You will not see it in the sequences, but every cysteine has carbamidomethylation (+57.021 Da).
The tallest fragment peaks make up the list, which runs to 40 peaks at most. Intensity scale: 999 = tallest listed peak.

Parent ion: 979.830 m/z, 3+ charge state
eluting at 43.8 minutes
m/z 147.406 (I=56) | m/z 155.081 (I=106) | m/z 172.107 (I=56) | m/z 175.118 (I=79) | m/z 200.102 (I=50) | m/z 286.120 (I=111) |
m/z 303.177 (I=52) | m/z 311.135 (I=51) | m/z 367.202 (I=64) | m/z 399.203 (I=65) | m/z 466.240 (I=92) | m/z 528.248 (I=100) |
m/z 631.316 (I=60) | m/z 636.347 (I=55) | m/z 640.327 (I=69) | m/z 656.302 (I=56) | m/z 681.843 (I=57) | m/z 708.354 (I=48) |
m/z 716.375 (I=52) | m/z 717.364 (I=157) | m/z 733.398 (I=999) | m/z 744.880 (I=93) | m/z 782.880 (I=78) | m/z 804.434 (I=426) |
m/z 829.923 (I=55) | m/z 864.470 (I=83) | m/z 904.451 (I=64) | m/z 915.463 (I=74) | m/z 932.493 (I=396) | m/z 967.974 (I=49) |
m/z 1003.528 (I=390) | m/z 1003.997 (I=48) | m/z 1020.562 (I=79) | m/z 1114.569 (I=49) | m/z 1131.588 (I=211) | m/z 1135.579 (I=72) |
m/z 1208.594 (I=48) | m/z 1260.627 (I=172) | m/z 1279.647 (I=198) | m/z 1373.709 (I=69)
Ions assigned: {"y6": 733.398, "y7": 804.434, "y8": 932.493, "y9": 1003.528, "y10": 1131.588, "b13": 1279.647, "y11": 1260.627, "b15(2+)": 717.364, "PGM internal": 286.120, "PG internal": 155.081, "PGMLE internal": 528.248, "y3": 466.240, "b8": 864.470, "b10": 1020.562, "y1": 175.118, "b16(2+)": 782.880, "y8-NH3": 915.463, "b11": 1135.579, "b13(2+)": 640.327, "y12": 1373.709, "PGML internal": 399.203, "y6(2+)": 367.202, "b13-H2O(2+)": 631.316, "PGMLEQ internal": 656.302, "QA-CO internal": 172.107, "y5": 636.347, "y15(2+)": 829.923, "y6-NH3": 716.375, "y2": 303.177, "QA internal": 200.102, "b19(2+)": 967.974, "y10-NH3": 1114.569, "b15-H2O(2+)": 708.354}
Hits: {"APGFLQLHGVDGSPGMLEQAQAPGLYQR": "99%"}
PTMs: none
Chemical formula: C130H201N37O39S
Calculated monoisotopic mass: 2936.4603 Da
Intensity explained: 92%
Bonds covered: 16 of 27
Precursor neutral mass: 2936.468 Da
Stretches of unproven order: A1-H8, G9-V10, G12-S13, P14-G15, G24-L25

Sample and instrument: Experimental condition: run type: standard; material: synthetic tryptic peptide pool. Acquisition: HCD on Orbitrap Fusion ETD. Source: synthetic peptides.